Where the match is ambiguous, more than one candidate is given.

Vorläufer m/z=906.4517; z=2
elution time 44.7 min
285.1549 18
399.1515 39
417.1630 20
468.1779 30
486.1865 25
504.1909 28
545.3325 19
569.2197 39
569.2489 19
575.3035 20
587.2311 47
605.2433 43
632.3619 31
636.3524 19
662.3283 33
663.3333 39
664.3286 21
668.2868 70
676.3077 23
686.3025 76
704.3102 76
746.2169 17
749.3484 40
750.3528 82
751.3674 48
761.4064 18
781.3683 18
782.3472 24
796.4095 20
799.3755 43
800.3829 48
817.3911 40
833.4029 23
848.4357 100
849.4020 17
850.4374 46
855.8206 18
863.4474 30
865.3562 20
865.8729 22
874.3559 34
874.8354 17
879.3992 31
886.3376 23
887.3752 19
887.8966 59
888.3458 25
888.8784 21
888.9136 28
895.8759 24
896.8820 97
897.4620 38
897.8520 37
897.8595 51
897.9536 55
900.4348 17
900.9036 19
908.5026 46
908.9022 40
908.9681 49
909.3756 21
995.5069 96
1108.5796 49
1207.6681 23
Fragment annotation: 545.33: y5+, 632.36: y6+ +S, 761.41: y7+ +E, 848.44: y8+ +S, 995.51: y9+ +F, 1108.58: y10+ +L, 1207.67: y11+ +V, 417.16: b4+, 504.19: b5+ +S, 605.24: b6+ +T, 704.31: b7+ +V, 817.39: b8+ +L, 399.15: b4-H2O+, 486.19: b5-H2O+, 587.23: b6-H2O+, 686.30: b7-H2O+, 799.38: b8-H2O+
Possible peptides:
  EGTESTVLFSESGEVLK	99%
PTMs: none
Elemental formula: C78H126N18O31
Monoisotopic mass: 1810.8836 Da
Backbone bonds with an ion: 9 of 16
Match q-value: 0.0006
Measured neutral mass: 1810.889 Da
Order not shown by the fragments: E1-E4, G13-K17

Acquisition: Taxon: Phocaeicola dorei CL02T00C15. Conditions of this sample: strain: CL02T00C15; medium: SAB+ broth. Digest: trypsin. MS/MS acquired on timsTOF Pro.